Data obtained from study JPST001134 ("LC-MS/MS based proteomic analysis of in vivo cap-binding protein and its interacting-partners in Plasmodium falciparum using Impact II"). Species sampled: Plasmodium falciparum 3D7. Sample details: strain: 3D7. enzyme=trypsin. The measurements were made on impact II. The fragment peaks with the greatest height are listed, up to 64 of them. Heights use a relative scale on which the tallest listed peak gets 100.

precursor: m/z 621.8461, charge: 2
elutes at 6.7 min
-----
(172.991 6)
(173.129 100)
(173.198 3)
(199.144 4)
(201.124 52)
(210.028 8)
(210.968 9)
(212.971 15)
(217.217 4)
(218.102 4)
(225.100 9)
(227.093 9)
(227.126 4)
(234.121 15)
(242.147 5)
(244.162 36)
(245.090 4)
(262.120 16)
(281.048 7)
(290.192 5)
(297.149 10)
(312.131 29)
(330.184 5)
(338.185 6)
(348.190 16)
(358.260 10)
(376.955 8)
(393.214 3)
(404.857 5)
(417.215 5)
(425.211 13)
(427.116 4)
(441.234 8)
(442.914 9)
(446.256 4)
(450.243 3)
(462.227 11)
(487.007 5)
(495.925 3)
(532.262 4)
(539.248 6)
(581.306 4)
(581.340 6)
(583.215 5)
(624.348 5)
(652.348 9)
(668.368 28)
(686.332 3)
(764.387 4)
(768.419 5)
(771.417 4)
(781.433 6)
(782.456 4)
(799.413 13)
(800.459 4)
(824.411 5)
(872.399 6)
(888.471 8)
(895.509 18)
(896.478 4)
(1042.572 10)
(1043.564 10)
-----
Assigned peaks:
a2: 173.129
b2: 201.124
int. FN-CO: 234.121
y2: 244.162
int. FN: 262.120
int. SSH: 312.131
b3-H2O: 330.184
b3: 348.190
int. ISSH: 425.211
b4: 462.227
y5: 581.340
y6: 668.368
y8: 895.509
y9: 1042.572
Suggested sequence: TVFNISSHLPK
Confidence in the match: 0.95
PTMs: none; Formula: C57H91N15O16; Explained intensity: 55%; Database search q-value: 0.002; Source protein: Lysine decarboxylase-like protein, putative (PF3D7_0413700, Q8I1V0); Protein positions: 149-159; Neutral mass: 1241.678 Da; Residues whose order the peaks leave open: T1-V2, S7-L9, P10-K11